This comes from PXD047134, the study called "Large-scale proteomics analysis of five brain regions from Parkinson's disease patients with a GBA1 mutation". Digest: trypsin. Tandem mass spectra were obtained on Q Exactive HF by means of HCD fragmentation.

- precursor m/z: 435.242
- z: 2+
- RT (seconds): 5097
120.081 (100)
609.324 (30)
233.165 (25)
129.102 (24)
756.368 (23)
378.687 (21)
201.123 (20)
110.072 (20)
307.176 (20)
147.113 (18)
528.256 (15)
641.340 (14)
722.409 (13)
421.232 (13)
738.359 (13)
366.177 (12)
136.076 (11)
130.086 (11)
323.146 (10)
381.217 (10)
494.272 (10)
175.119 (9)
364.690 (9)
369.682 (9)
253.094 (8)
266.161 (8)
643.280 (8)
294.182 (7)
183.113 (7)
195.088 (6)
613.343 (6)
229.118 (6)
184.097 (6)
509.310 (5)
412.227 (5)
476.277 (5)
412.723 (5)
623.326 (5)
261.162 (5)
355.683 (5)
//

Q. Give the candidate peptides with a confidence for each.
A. FLDLSFK (very high)

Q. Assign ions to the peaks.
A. 120.081: imm(F); 129.102: y1-H2O; 130.086: y1-NH3; 147.113: y1; 233.165: a2; 261.162: b2; 294.182: y2; 381.217: y3; 609.324: y5; 722.409: y6

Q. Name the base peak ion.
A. For m/z 120.081, the assignment is imm(F): the immonium ion of phenylalanine.

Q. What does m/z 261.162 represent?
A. The peak at m/z 261.162 comes from b2, that is, the first 2 residues (FL), charge 1+.